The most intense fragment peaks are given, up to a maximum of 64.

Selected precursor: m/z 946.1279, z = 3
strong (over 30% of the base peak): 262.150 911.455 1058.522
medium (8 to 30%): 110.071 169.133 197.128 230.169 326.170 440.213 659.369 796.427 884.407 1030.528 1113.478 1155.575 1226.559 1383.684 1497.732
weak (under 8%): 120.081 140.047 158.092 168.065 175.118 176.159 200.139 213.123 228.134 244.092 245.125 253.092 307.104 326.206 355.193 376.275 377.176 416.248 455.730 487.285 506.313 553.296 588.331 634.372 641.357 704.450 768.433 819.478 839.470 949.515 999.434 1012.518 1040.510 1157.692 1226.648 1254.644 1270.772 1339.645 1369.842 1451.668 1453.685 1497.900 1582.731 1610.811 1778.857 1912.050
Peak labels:
  175.12 y_1
  262.15 y_2
  377.18 y_3
  884.41 y_8
  999.43 y_9
  1113.48 y_10
  1226.56 y_11
  1339.65 y_12
  1453.69 y_13
  1582.73 y_14
  1778.86 y_16
  416.25 b_1
  487.29 b_2
  588.33 b_3
  659.37 b_4
  796.43 b_5
  911.46 b_6
  1058.52 b_7
  1155.58 b_8
  1254.64 b_9
  1383.68 b_10
  1497.73 b_11
  1610.81 b_12
  158.09 y_1-NH3
  245.13 y_2-NH3
  641.36 b_4-H2O
  1040.51 b_7-H2O
  768.43 a_5
  1030.53 a_7
  1226.65 a_9
  169.13 internal-PV-CO
  197.13 internal-PV
  200.14 internal-NI-CO
  228.13 internal-NI
  244.09 internal-EN
  253.09 internal-HD
  326.17 internal-PVE
  440.21 internal-PVEN
  553.30 internal-PVENI
  110.07 imm. H
  120.08 imm. F
  230.17 cleaved tag
Proposed peptide: [+229.1629]-WATAHDFPVENIINDGTTTFDSR
Match confidence: 0.99
Theoretical neutral mass: 2835.3667 Da
Precursor mass error: -1.7 ppm
Bond coverage: 18 of 22
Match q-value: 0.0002
Taxon: Nematostella vectensis
Measured neutral mass: 2835.362 Da

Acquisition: Species of origin: Nematostella vectensis. Recorded for this sample: material: decellularized mesoglea (extracellular matrix). The digestion used trypsin. The mass spectrometer was Q Exactive.